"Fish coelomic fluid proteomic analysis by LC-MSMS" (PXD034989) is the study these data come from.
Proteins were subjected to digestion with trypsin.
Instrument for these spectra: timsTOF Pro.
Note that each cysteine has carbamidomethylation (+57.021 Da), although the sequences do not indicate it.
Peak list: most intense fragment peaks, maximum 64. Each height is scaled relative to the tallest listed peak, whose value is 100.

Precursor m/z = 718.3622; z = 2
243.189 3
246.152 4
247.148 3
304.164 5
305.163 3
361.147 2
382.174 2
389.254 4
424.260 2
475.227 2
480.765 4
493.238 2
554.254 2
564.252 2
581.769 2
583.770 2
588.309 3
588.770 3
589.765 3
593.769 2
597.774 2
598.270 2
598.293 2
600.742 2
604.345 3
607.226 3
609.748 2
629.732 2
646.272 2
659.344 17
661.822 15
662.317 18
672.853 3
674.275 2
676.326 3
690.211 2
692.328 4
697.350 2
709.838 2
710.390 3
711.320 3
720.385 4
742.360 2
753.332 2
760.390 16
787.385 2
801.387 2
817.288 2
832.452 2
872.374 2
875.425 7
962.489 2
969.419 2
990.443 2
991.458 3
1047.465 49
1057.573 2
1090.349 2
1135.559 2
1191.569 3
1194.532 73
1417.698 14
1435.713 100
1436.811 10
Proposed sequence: LKFGDDTALNDAR, almost certain
Modified residues: none
Elemental formula: C61H98N18O22
Calculated monoisotopic mass: 1434.7103 Da
Residues whose order the peaks leave open: N10-D11, A12-R13
Fragment matches:
246.152 y2
389.254 b3
475.227 y4
588.309 y5
588.770 y11-H2O 2+
597.774 y11 2+
659.344 y6
661.822 y12 2+
662.317 y12 2+ isotope
676.326 b6
709.838 parent-NH3 2+
760.390 y7
875.425 y8
990.443 y9
1047.465 y10
1194.532 y11
1435.713 parent